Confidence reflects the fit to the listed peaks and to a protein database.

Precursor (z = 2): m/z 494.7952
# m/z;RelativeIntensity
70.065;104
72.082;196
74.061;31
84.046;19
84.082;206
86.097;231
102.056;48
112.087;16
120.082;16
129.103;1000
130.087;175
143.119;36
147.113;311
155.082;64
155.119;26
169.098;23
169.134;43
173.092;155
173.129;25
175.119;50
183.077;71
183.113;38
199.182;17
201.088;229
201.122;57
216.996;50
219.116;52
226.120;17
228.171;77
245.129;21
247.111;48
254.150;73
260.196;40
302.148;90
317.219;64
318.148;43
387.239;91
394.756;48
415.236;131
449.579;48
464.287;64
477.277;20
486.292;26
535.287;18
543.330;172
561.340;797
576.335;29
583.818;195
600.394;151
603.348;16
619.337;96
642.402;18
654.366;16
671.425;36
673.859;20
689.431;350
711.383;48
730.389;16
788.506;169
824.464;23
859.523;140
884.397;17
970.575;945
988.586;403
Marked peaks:
  147.113 y1 +K
  260.196 y2 +L
  317.219 y3 +G
  464.287 y4 +F
  561.340 y5 +P
  689.431 y6 +K
  788.506 y7 +V
  394.756 y7 2+
  201.088 b2 +EA
  129.103 y1-H2O
  130.087 y1-NH3
  183.077 b2-H2O
  254.150 b5-H2O 2+
  654.366 b6-H2O
  711.383 b7-H2O
  824.464 b8-H2O
  102.056 a1
  173.092 a2
  988.586 parent
  228.171 int VK
  245.129 int PF
  302.148 int PFG
  415.236 int PFGL
  70.065 imm P
  72.082 imm V
  84.046 imm E-H2O
  84.082 imm K-NH3
  86.097 imm L/I
  120.082 imm F
Best candidate: EAVKPFGLK
Assignment confidence: 0.99
Mods: none; Mass error: +0.5 ppm; Explained intensity: 66%; Backbone bonds with an ion: 7 of 8; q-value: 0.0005; From protein: Fatty acid synthase (FASN, P49327); Neutral mass: 987.576 Da; Order taken from the database: E1-A2

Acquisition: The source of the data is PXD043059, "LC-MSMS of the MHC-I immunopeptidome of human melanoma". The sample under study is from Homo sapiens. Conditions of this sample: extract: MHC class I immunoprecipitated peptides. Digestion protocol: none (no protease). Run on orbitrap.